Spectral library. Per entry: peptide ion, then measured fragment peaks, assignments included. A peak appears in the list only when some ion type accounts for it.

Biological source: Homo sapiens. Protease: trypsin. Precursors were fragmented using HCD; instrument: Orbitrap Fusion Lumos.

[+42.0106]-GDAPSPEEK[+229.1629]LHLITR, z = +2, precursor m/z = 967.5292
[110.07]=3.8 (imm(H))
[175.12]=15.0 (y1+)
[185.09]=5.0 (PS internal)
[215.06]=10.2 (b2+)
[230.17]=16.2 (tag ion)
[258.11]=10.5 (a3+)
[276.17]=6.8 (y2+)
[286.10]=24.8 (b3+)
[389.25]=6.2 (y3+)
[502.33]=8.9 (y4+)
[555.37]=19.0 (y7++)
[619.90]=18.5 (y8++)
[639.40]=13.2 (y5+)
[716.87]=6.2 (b11++)
[732.94]=63.5 (y10++)
[752.47]=7.5 (y6+)
[776.46]=13.1 (y11++)
[815.98]=5.9 (y12-H2O++)
[824.98]=58.9 (y12++)
[860.50]=100.0 (y13++)
[897.49]=5.0 (PSPEEK[+229.1629] internal)
[958.53]=12.8 (precursor-H2O++)
[1464.88]=21.1 (y10+)
[1551.90]=14.3 (y11+)
[1648.98]=8.4 (y12+)
Estimated confidence: 0.99